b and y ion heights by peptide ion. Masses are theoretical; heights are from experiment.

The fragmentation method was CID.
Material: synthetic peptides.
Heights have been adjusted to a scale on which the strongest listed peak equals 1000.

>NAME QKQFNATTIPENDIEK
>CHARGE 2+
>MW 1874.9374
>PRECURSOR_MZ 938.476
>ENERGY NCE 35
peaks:
389.239 | 54 <y3>
618.309 | 54 <y5>
810.399 | 27 <y14(2+)>
844.405 | 1000 <y7>
865.423 | 54 <b15(2+)>
874.447 | 108 <y15(2+)>
919.463 | 27 <b8>
957.489 | 81 <y8>
1032.547 | 243 <b9>
1058.536 | 81 <y9>
1159.584 | 108 <y10>
1230.621 | 54 <y11>
1344.664 | 54 <y12>
1491.733 | 27 <y13>

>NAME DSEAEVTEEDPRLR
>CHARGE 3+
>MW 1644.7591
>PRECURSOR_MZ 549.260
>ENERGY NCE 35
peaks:
175.119 | 50 <y1>
203.066 | 60 <b2>
271.182 | 150 <y4(2+)>
288.203 | 20 <y2>
328.696 | 20 <y5(2+)>
332.109 | 60 <b3>
393.217 | 40 <y6(2+)>
403.146 | 80 <b4>
457.738 | 130 <y7(2+)>
508.262 | 280 <y8(2+)>
532.189 | 110 <b5>
541.357 | 200 <y4>
557.796 | 360 <y9(2+)>
622.318 | 590 <y10(2+)>
631.257 | 50 <b6>
657.836 | 1000 <y11(2+)>
679.789 | 10 <b12(2+)>
722.357 | 590 <y12(2+)>
732.305 | 20 <b7>
736.331 | 20 <b13(2+)>
765.873 | 10 <y13(2+)>
1105.417 | 10 <b10>

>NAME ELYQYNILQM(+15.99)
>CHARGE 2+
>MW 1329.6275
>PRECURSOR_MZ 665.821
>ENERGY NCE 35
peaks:
243.134 | 40 <b2>
294.112 | 390 <y2>
406.197 | 130 <b3>
407.196 | 930 <y3>
520.280 | 460 <y4>
534.256 | 230 <b4>
634.323 | 880 <y5>
697.319 | 400 <b5>
797.386 | 390 <y6>
811.362 | 400 <b6>
924.446 | 1000 <b7>
925.445 | 540 <y7>
1037.530 | 520 <b8>
1088.508 | 30 <y8>
1165.589 | 500 <b9>

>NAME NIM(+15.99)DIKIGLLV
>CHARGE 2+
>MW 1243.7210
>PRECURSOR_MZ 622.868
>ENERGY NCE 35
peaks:
228.134 | 149 <b2>
231.170 | 358 <y2>
321.731 | 30 <y6(2+)>
344.254 | 30 <y3>
366.191 | 75 <b6(2+)>
375.170 | 90 <b3>
378.273 | 30 <y7(2+)>
401.276 | 119 <y4>
451.244 | 119 <b8(2+)>
490.197 | 343 <b4>
507.786 | 642 <b9(2+)>
509.304 | 552 <y9(2+)>
514.360 | 313 <y5>
564.328 | 836 <b10(2+)>
565.846 | 313 <y10(2+)>
603.281 | 1000 <b5>
642.455 | 537 <y6>
731.376 | 119 <b6>
755.539 | 134 <y7>
844.460 | 194 <b7>
870.566 | 373 <y8>
901.481 | 90 <b8>
1014.565 | 612 <b9>
1017.601 | 985 <y9>
1127.649 | 45 <b10>